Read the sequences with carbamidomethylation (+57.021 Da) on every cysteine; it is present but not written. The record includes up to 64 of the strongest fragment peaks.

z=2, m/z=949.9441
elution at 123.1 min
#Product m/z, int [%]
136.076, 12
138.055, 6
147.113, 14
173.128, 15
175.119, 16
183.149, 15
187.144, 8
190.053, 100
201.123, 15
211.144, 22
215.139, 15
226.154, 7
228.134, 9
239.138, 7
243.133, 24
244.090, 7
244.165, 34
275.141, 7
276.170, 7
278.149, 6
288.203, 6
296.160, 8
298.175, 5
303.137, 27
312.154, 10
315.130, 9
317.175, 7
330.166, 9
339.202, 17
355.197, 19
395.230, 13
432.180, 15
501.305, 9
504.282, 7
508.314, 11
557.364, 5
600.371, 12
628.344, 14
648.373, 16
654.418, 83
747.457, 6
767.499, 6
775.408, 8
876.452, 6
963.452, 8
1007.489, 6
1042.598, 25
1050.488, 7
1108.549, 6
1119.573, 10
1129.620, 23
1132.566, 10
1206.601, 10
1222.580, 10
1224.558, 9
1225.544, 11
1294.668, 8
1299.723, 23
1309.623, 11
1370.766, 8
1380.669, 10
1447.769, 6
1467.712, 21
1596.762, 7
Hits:
* (ac)-M(ox)IESSSSGWEVFKEPK 99%
Elemental formula: C84H127N19O29S
Matched intensity: 38%
Protein match: Putative synaptophysin/synaptoporin (G4VJM9)
Position in protein: 1-16
Residues whose order the peaks leave open: G8-V11, K13-E14
Assignments: 147.113 y1; 190.053 b1; 226.154 y2-H2O; 239.138 b2-CH4SO; 244.165 y2; 275.141 a2; 303.137 b2; 312.154 int. IES-H2O; 330.166 int. IES; 355.197 y3-H2O; 432.180 b3; 501.305 y4; 504.282 int. EVFK; 648.373 y5; 1119.573 y9; 1206.601 y10; 1380.669 y12; 1467.712 y13; 1596.762 y14
Likely interfering peptide: IPLQTSSGGYQLPPTVIK (2+, m/z 950.03): 211.144 b2; 557.364 y5; 654.418 y6; 767.499 y7; 1132.566 b11; 1447.769 y14

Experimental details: Taxonomy: Schistosoma mansoni. Experimental condition: material: male posterior third (back end); time: adult, 45 days after mouse infection; sex: male. Proteolysis was carried out with trypsin.